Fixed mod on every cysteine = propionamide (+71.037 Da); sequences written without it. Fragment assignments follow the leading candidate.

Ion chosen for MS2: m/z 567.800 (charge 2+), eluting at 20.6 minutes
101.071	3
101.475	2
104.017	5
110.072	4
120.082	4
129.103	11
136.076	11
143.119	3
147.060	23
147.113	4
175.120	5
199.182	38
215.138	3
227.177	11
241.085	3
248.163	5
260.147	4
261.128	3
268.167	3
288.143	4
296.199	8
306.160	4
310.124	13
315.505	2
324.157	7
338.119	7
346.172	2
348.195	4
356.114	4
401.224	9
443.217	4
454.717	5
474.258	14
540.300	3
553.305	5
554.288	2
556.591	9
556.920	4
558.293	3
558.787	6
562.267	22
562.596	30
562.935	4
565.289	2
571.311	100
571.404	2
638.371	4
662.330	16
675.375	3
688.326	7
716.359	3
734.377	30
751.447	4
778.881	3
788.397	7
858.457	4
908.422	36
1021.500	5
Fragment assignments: y1 +K at 147.113 | y2 +T at 248.163 | y4 +PE at 474.258 | y5 +P at 571.311 | y6 +Y at 734.377 | y7 +C at 908.422 | y7++ at 454.717 | y8 +L at 1021.500 | b2 +LL at 227.177 | b3 +C at 401.224 | y1-H2O at 129.103 | y5-H2O at 553.305 | y5-NH3 at 554.288 | y6-H2O at 716.359 | a2 at 199.182 | int(CY-CO) at 310.124 | int(PPE) at 324.157 | int(CY) at 338.119 | immonium Y at 136.076
Best hit: LLCYPPETK
Estimated confidence: 0.99
Elemental formula: C52H83N11O15S
Calculated monoisotopic mass: 1133.5791 Da
Explained intensity: 58%
Protein match: Glyoxylase, beta-lactamase superfamily II (SAMN02745219_02307, A0A1M6IEQ9)
Protein positions: 176-184
Observed mass: 1133.585 Da
Residues whose order the peaks leave open: P6-E7

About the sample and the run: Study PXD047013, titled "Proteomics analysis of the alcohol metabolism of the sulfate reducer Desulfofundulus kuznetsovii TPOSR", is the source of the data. Source species: Desulfofundulus sp. TPOSR. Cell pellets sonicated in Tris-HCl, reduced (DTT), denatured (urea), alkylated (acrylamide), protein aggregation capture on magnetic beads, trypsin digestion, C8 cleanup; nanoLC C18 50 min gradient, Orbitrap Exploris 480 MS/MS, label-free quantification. Proteins were proteolysed with trypsin. Data were collected with HCD fragmentation on Orbitrap Exploris 480.